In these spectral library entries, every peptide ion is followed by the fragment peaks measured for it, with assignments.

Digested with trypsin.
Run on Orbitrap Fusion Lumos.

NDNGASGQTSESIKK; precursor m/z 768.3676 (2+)
mass=129.102;height=56 [y1-H2O]
mass=130.086;height=10 [y1-NH3]
mass=147.113;height=21 [y1]
mass=172.072;height=10 [NG internal]
mass=175.119;height=26
mass=178.211;height=7
mass=184.072;height=11
mass=185.057;height=8
mass=193.097;height=9
mass=202.082;height=18 [a2]
mass=212.066;height=7 [b2-H2O]
mass=213.050;height=7 [b2-NH3]
mass=230.076;height=48 [b2]
mass=243.108;height=7 [NGA internal]
mass=255.146;height=16
mass=257.198;height=9 [y2-H2O]
mass=273.119;height=6 [SGQ internal]
mass=275.208;height=34 [y2]
mass=287.099;height=7 [DNG internal]
mass=297.083;height=8
mass=313.116;height=10
mass=315.093;height=8
mass=327.095;height=10 [b3-NH3]
mass=344.121;height=9 [b3]
mass=383.125;height=6 [b4-H2O]
mass=384.114;height=18 [b4-NH3]
mass=387.154;height=8
mass=388.291;height=6 [y3]
mass=401.140;height=28 [b4]
mass=409.147;height=7
mass=410.127;height=19
mass=412.255;height=30
mass=427.152;height=14
mass=438.129;height=8
mass=440.262;height=28
mass=441.266;height=34
mass=455.155;height=9 [b5-NH3]
mass=472.179;height=6 [b5]
mass=475.323;height=26 [y4]
mass=493.260;height=11
mass=514.321;height=12
mass=554.223;height=8
mass=572.236;height=7
mass=604.372;height=10 [y5]
mass=659.268;height=6
mass=691.402;height=26 [y6]
mass=702.356;height=6
mass=704.343;height=11
mass=707.355;height=6
mass=724.380;height=86
mass=750.392;height=23
mass=751.375;height=27
mass=759.862;height=8 [parent-NH3 2+]
mass=792.446;height=50 [y7]
mass=903.473;height=6 [y8-NH3]
mass=920.508;height=16 [y8]
mass=977.522;height=60 [y9]
mass=1046.544;height=12 [y10-H2O]
mass=1064.555;height=100 [y10]
mass=1135.591;height=16 [y11]
mass=1136.617;height=8
mass=1192.619;height=40 [y12]
mass=1306.657;height=8 [y13]
mass=1307.634;height=6
Confidence: 0.99

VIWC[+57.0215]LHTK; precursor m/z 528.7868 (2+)
mass=110.071;height=4 [H immonium]
mass=129.102;height=8 [y1-H2O]
mass=130.065;height=6
mass=132.081;height=6
mass=133.043;height=6 [C(cam) immonium]
mass=135.038;height=2
mass=136.075;height=5
mass=141.101;height=3
mass=147.112;height=3 [y1]
mass=148.151;height=2
mass=159.091;height=11 [W immonium]
mass=175.119;height=9
mass=185.091;height=2
mass=185.147;height=2
mass=185.165;height=24 [a2]
mass=188.049;height=7
mass=213.102;height=2
mass=213.159;height=4 [b2]
mass=215.138;height=4
mass=230.128;height=2
mass=242.185;height=4
mass=243.133;height=5
mass=251.151;height=2
mass=256.107;height=3
mass=270.180;height=3
mass=289.097;height=3
mass=301.108;height=2
mass=302.095;height=6
mass=311.174;height=2
mass=319.120;height=67
mass=329.107;height=2
mass=331.098;height=2
mass=341.193;height=2
mass=342.175;height=11
mass=347.115;height=18
mass=359.203;height=100
mass=385.218;height=5 [y3]
mass=390.717;height=2
mass=397.728;height=4
mass=405.195;height=2
mass=413.708;height=2 [y6-H2O 2+]
mass=418.152;height=11
mass=422.710;height=4 [y6 2+]
mass=474.232;height=10
mass=479.252;height=2 [y7 2+]
mass=498.300;height=3 [y4]
mass=597.259;height=2 [WC[+57.0215]LH internal]
mass=623.348;height=4
mass=637.291;height=24
mass=658.331;height=12 [y5]
mass=683.367;height=2
mass=698.410;height=3
mass=708.329;height=24
mass=709.333;height=57
mass=709.476;height=2
mass=736.435;height=3
mass=780.421;height=2
mass=795.454;height=12
mass=809.401;height=2 [b6]
mass=826.400;height=6 [y6-H2O]
mass=827.389;height=7 [y6-NH3]
mass=844.411;height=36 [y6]
mass=895.409;height=5
mass=896.429;height=2
Confidence: 0.99

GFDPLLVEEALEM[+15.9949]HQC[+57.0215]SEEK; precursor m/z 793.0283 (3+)
mass=120.081;height=40 [F immonium]
mass=129.102;height=8 [y1-H2O]
mass=147.113;height=11 [y1]
mass=177.102;height=100 [a2]
mass=183.149;height=48 [PL-CO internal]
mass=185.093;height=9 [DP-CO internal]
mass=185.165;height=11 [LV-CO internal]
mass=201.124;height=5 [VE-CO internal]
mass=205.097;height=31 [b2]
mass=211.144;height=48 [PL internal]
mass=213.086;height=11 [DP internal]
mass=213.160;height=8 [LV internal]
mass=227.175;height=7 [LL internal]
mass=229.118;height=9 [VE internal]
mass=258.145;height=11 [y2-H2O]
mass=259.093;height=5 [EE internal]
mass=263.102;height=9 [FD internal]
mass=276.156;height=15 [y2]
mass=320.124;height=21 [b3]
mass=324.228;height=41 [PLL internal]
mass=326.171;height=33 [DPL internal]
mass=330.128;height=7 [EEA internal]
mass=388.189;height=5
mass=417.176;height=9 [b4]
mass=423.297;height=7 [PLLV internal]
mass=429.197;height=6 [VEEA internal]
mass=439.255;height=15 [DPLL internal]
mass=492.228;height=9 [y4]
mass=530.264;height=5 [b5]
mass=538.324;height=6
mass=643.343;height=6 [b6]
mass=652.263;height=19 [y5]
mass=657.291;height=5
mass=763.300;height=6 [y6-NH3]
mass=780.311;height=18 [y6]
mass=917.377;height=32 [y7]
mass=924.413;height=16 [y15 2+]
mass=927.417;height=14
mass=981.961;height=5
mass=1000.406;height=13
mass=1001.424;height=6
mass=1064.402;height=9 [y8]
mass=1065.421;height=7
mass=1129.459;height=17 [y9-CH4SO]
mass=1193.441;height=12 [y9]
mass=1194.465;height=8
mass=1242.531;height=5
mass=1243.547;height=7
mass=1306.545;height=12 [y10]
mass=1313.579;height=5 [y11-CH4SO]
mass=1377.575;height=14 [y11]
mass=1377.592;height=7
mass=1506.626;height=15 [y12]
mass=1553.654;height=12
mass=1571.671;height=21 [y13-CH4SO]
mass=1617.658;height=13 [y13-H2O]
mass=1635.667;height=38 [y13]
mass=1670.726;height=25 [y14-CH4SO]
mass=1734.726;height=46 [y14]
mass=1783.814;height=22 [y15-CH4SO]
mass=1829.803;height=10 [y15-H2O]
mass=1848.802;height=30
mass=1993.956;height=14 [y17-CH4SO]
mass=2057.961;height=19 [y17]
Confidence: 0.99

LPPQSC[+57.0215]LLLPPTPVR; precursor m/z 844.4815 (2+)
mass=115.086;height=2
mass=120.081;height=5
mass=126.054;height=3
mass=129.101;height=4
mass=136.075;height=13
mass=147.112;height=3
mass=175.119;height=4 [y1]
mass=183.149;height=25 [a2]
mass=201.122;height=3
mass=211.144;height=14 [b2]
mass=226.118;height=14 [PQ internal]
mass=244.164;height=3
mass=248.160;height=7
mass=269.124;height=3
mass=299.139;height=27
mass=313.150;height=3 [PQS internal]
mass=323.171;height=9 [PPQ internal]
mass=327.133;height=30
mass=335.192;height=2
mass=354.214;height=3 [y3-NH3]
mass=371.240;height=5 [y3]
mass=373.156;height=6
mass=398.170;height=17
mass=410.201;height=7 [PPQS internal]
mass=473.184;height=3 [PQSC[+57.0215] internal]
mass=486.245;height=7
mass=523.285;height=3 [b5]
mass=557.365;height=17
mass=569.261;height=2
mass=569.341;height=3 [y5]
mass=570.234;height=3 [PPQSC[+57.0215] internal]
mass=586.266;height=4 [PQSC[+57.0215]L internal]
mass=587.283;height=5
mass=616.368;height=7
mass=622.367;height=4
mass=626.279;height=4
mass=649.370;height=12 [y6-NH3]
mass=655.321;height=4 [a6]
mass=658.416;height=5
mass=666.392;height=100 [y6]
mass=671.365;height=2
mass=683.322;height=7 [b6]
mass=699.344;height=7 [PQSC[+57.0215]LL internal]
mass=717.413;height=3
mass=768.412;height=6 [a7]
mass=771.497;height=3
mass=778.940;height=2 [y14-H2O 2+]
mass=779.475;height=23 [y7]
mass=796.404;height=15 [b7]
mass=812.433;height=5
mass=854.537;height=3
mass=881.493;height=7 [a8]
mass=892.563;height=18 [y8]
mass=909.487;height=20 [b8]
mass=918.533;height=5
mass=993.524;height=2
mass=1005.646;height=10 [y9]
mass=1022.578;height=3 [b9]
mass=1079.644;height=15
mass=1143.644;height=13
mass=1165.678;height=10 [y10]
mass=1252.706;height=26 [y11]
mass=1380.763;height=9 [y12]
mass=1477.817;height=81 [y13]
Confidence: 0.99